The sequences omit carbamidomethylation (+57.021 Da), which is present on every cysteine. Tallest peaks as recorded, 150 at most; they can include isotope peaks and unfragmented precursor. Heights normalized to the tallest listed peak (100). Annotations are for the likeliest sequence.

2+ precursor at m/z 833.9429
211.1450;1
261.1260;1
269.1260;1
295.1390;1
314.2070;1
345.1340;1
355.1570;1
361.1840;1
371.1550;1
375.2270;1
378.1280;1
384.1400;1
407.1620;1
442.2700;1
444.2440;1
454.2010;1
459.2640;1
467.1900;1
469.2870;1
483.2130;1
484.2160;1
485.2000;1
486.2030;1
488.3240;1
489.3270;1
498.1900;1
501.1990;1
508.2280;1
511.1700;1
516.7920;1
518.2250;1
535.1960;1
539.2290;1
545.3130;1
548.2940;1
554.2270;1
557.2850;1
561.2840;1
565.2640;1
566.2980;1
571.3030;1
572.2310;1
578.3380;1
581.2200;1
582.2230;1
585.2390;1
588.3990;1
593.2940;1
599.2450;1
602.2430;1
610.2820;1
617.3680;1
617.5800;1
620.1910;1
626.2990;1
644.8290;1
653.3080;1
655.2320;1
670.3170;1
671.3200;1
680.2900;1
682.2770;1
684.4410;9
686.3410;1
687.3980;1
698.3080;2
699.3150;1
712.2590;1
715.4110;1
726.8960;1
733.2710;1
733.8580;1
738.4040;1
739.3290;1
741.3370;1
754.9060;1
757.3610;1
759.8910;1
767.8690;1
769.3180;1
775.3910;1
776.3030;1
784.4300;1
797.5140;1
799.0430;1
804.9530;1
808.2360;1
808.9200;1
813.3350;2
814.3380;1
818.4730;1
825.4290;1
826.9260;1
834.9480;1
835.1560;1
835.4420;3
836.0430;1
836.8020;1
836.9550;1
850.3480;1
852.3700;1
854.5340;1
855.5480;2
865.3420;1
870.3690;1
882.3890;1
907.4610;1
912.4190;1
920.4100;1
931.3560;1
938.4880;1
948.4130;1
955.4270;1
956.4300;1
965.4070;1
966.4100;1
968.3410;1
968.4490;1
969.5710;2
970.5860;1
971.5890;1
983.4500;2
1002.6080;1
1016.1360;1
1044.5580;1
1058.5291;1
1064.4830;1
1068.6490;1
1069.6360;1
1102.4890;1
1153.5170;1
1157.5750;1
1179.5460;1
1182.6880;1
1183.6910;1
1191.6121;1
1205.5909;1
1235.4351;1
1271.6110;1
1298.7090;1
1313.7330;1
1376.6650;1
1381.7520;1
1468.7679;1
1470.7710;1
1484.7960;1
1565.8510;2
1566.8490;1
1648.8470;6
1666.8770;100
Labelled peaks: y4 = 488.32 | y6 +PV = 684.44 | y7 +I = 797.51 | y8 +G = 854.53 | y9 +D = 969.57 | y10 +V = 1068.65 | y11 +N = 1182.69 | y14 +NGD = 1468.77 | y15 +P = 1565.85 | b5 = 485.20 | b6 +N = 599.25 | b7 +V = 698.31 | b8 +D = 813.34 | b9 +G = 870.37 | b10 +I = 983.45 | b12 +PV = 1179.55 | b3-18 = 295.14 | b5-18 = 467.19 | b6-18 = 581.22 | b7-18 = 680.29 | a7 = 670.32 | precursor-17^2+ = 825.43 | precursor = 1666.88 | b6-18 isotope = 582.22 | a7 isotope = 671.32 | b7 isotope = 699.32 | b8 isotope = 814.34 | y11 isotope = 1183.69 | y15 isotope = 1566.85
Peptide call: TPNGDNVDGIPVILSR (prob. 0.90)
Formula: C71H119N21O25
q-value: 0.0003
Protein: Outer membrane receptor for ferrienterochelin and colicins (SAMN05444388_102341, A0A1M5J1B1)
Position in protein: 615-630

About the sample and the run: Sampled organism(s): Flavobacterium johnsoniae. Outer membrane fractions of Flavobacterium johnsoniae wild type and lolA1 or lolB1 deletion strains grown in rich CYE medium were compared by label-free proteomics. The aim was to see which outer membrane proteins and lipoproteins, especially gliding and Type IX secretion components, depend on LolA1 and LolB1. Protease: trypsin. Instrument | timsTOF Pro.